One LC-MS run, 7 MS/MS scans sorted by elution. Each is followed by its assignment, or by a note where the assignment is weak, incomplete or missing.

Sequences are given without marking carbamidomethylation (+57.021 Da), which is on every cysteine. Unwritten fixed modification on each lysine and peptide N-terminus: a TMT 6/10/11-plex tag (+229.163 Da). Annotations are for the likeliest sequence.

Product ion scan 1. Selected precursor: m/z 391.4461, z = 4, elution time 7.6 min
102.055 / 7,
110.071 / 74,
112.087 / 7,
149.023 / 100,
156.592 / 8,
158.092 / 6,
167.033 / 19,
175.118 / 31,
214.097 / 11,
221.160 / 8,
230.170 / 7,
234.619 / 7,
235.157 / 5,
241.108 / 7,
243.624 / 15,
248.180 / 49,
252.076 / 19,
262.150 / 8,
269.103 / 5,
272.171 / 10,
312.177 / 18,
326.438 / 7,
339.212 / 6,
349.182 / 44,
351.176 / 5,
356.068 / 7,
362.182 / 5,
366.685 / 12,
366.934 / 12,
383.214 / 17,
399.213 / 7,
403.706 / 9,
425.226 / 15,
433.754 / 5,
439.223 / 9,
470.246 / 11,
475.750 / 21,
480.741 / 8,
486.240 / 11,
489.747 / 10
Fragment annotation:
| m/z | ion |
|---|---|
| 175.118 | y1 |
| 312.177 | y2 |
| 156.592 | y2^2+ |
| 383.214 | y3 |
| 470.246 | y4 |
| 158.092 | y1-NH3 |
| 433.754 | b6-H3PO4^2+ |
| 102.055 | imm(E) |
| 110.071 | imm(H) |
| 112.087 | imm(R-NH3) |
| 230.170 | whole tag |
Peptide: LRS(ph)PSNESAHR, 70%; LRSPS(ph)NESAHR, 25%
Too few site-determining ions to place the modification firmly.

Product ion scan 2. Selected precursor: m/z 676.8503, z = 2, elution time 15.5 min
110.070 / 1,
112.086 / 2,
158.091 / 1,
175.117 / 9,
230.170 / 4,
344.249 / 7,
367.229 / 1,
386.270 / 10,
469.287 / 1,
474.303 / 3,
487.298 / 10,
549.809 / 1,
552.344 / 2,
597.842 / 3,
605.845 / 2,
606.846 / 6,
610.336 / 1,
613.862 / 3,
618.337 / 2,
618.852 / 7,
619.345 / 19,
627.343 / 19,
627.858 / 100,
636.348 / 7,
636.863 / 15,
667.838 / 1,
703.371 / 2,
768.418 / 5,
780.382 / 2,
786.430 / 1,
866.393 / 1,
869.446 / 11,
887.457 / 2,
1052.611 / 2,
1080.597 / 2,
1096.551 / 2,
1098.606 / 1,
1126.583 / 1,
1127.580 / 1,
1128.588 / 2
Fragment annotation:
| m/z | ion |
|---|---|
| 175.117 | y1 |
| 487.298 | y4 |
| 703.371 | y6 |
| 386.270 | b1 |
| 866.393 | b5 |
| 158.091 | y1-NH3 |
| 469.287 | y4-H2O |
| 869.446 | y8-H3PO4 |
| 552.344 | b3-H3PO4 |
| 768.418 | b5-H3PO4 |
| 1080.597 | b8-H3PO4 |
| 627.858 | p-H3PO4^2+ |
| 667.838 | p-H2O^2+ |
| 112.086 | imm(R-NH3) |
| 230.170 | whole tag |
Peptide: RPS(ph)TDQALR, 98%

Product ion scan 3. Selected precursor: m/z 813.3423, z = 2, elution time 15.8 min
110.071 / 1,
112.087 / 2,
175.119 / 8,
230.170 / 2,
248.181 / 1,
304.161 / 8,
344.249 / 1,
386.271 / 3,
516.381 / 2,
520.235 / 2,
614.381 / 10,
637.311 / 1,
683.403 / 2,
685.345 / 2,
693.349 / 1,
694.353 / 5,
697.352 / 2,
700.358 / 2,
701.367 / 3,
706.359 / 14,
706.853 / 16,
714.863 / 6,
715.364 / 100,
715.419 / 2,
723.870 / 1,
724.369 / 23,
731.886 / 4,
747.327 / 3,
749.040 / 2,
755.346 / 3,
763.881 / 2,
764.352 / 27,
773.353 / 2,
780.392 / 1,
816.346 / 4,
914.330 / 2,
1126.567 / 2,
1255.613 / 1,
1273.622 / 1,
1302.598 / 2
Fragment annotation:
| m/z | ion |
|---|---|
| 175.119 | y1 |
| 304.161 | y2 |
| 520.235 | y4 |
| 386.271 | b1 |
| 614.381 | b3 |
| 747.327 | y7-H3PO4 |
| 914.330 | y8-H3PO4 |
| 683.403 | b4-H3PO4 |
| 764.352 | p-H3PO4^2+ |
| 112.087 | imm(R-NH3) |
| 230.170 | whole tag |
Peptide: RLDS(ph)TGS(ph)SEER, 70%; RLDS(ph)T(ph)GSSEER, 25%
Too few site-determining ions to place the modification firmly.

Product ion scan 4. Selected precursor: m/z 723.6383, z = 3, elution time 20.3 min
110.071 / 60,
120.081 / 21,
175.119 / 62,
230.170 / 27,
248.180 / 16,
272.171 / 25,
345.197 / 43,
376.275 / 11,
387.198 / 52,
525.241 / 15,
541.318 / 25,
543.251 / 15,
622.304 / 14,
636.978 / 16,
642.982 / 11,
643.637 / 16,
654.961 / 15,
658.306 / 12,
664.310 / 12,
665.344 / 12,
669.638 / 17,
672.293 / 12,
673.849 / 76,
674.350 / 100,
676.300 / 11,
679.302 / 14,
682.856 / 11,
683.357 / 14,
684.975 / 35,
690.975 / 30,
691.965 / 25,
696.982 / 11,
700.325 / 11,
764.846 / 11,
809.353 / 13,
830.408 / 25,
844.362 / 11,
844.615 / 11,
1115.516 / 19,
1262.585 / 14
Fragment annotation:
| m/z | ion |
|---|---|
| 175.119 | y1 |
| 387.198 | y3 |
| 345.197 | b1 |
| 541.318 | b3 |
| 830.408 | b6 |
| 1115.516 | b9 |
| 1262.585 | b10 |
| 700.325 | b11^2+ |
| 764.846 | b12^2+ |
| 543.251 | y5-H3PO4 |
| 672.293 | y6-H3PO4 |
| 809.353 | y7-H3PO4 |
| 690.975 | p-H3PO4^3+ |
| 110.071 | imm(H) |
| 120.081 | imm(F) |
| 230.170 | whole tag |
Peptide: DPVSSDNGNFHESS(ph)PDR, 90%; DPVSSDNGNFHES(ph)SPDR, 10%
Too few site-determining ions to place the modification firmly.

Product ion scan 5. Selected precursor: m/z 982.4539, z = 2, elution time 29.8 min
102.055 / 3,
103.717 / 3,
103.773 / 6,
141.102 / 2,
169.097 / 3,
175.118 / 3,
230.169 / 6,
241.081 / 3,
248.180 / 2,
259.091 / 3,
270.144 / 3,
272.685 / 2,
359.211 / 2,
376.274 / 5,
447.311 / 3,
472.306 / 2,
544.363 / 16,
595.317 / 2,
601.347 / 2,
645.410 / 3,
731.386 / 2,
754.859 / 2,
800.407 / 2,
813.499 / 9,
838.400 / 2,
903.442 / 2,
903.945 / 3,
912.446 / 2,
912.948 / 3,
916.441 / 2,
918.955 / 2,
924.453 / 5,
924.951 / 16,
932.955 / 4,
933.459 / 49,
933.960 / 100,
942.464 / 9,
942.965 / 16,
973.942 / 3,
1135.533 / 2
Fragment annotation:
| m/z | ion |
|---|---|
| 175.118 | y1 |
| 595.317 | y5 |
| 838.400 | y7 |
| 359.211 | b1 |
| 731.386 | b4 |
| 1135.533 | y10-H3PO4 |
| 800.407 | b5-H3PO4 |
| 933.459 | p-H3PO4^2+ |
| 973.942 | p-NH3^2+ |
| 102.055 | imm(E) |
| 230.169 | whole tag |
| 933.960 | p-H3PO4^2+ isotope |
Peptide: ESERS(ph)VENEVFSSR, 90%

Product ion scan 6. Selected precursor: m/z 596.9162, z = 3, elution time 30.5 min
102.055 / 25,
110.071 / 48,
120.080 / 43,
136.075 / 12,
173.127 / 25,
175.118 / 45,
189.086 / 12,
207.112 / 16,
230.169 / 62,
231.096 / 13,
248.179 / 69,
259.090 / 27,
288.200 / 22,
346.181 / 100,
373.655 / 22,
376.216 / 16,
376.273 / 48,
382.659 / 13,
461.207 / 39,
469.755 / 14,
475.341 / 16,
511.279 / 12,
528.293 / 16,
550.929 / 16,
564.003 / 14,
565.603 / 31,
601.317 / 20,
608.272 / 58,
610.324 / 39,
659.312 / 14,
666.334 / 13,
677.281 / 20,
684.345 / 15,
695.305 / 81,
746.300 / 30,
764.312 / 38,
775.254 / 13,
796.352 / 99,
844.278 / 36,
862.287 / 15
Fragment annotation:
| m/z | ion |
|---|---|
| 175.118 | y1 |
| 346.181 | y3 |
| 461.207 | y4 |
| 608.272 | y5 |
| 695.305 | y6 |
| 796.352 | y7 |
| 528.293 | b4-H3PO4 |
| 775.254 | b5-H2O |
| 862.287 | b6-H2O |
| 189.086 | int(TS) |
| 120.080 | imm(F) |
| 230.169 | whole tag |
Peptide: TAS(ph)GS(ph)SITSFDGNR, 40%; TAS(ph)GSS(ph)ITSFDGNR, 30%; TASGS(ph)S(ph)ITSFDGNR, 10%; T(ph)ASGS(ph)SITSFDGNR, 10%
Too few site-determining ions to place the modification firmly.

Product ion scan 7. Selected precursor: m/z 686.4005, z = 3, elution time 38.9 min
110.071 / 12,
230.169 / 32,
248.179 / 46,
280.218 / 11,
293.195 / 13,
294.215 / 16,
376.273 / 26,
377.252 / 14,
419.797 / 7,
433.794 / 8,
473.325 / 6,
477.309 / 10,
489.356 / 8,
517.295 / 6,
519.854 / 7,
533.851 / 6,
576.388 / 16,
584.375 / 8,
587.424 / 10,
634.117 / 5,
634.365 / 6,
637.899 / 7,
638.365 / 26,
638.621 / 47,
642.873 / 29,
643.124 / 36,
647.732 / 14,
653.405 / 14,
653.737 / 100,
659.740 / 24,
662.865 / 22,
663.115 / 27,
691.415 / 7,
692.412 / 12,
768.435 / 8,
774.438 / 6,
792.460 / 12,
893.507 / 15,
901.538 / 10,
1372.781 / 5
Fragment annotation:
| m/z | ion |
|---|---|
| 376.273 | y1 |
| 489.356 | y2 |
| 576.388 | y3 |
| 691.415 | y4 |
| 792.460 | y5 |
| 893.507 | y6 |
| 587.424 | b1 |
| 294.215 | b1^2+ |
| 638.365 | y10-H3PO4^2+ |
| 1372.781 | y11-H3PO4 |
| 377.252 | b3-H3PO4^2+ |
| 433.794 | b4-H3PO4^2+ |
| 477.309 | b5-H3PO4^2+ |
| 517.295 | b5-H2O^2+ |
| 533.851 | b6-H3PO4^2+ |
| 584.375 | b7-H3PO4^2+ |
| 692.412 | b9-H3PO4^2+ |
| 653.737 | p-H3PO4^3+ |
| 230.169 | whole tag |
Peptide: KPS(ph)ISITTDSLK, 99%

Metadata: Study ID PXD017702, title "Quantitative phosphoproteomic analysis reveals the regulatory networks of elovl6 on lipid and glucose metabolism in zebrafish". Biological source: Danio rerio. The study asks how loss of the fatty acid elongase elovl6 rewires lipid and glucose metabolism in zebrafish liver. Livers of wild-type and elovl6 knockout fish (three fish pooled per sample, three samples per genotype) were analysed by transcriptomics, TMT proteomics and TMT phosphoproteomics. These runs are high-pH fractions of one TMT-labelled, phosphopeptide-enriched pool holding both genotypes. Recorded for this sample: material: liver; extract: IMAC phosphopeptide enrichment; tmt mix: wild type and elovl6 knockout livers. The digesting enzyme was trypsin. These are HCD spectra acquired on Q Exactive Plus.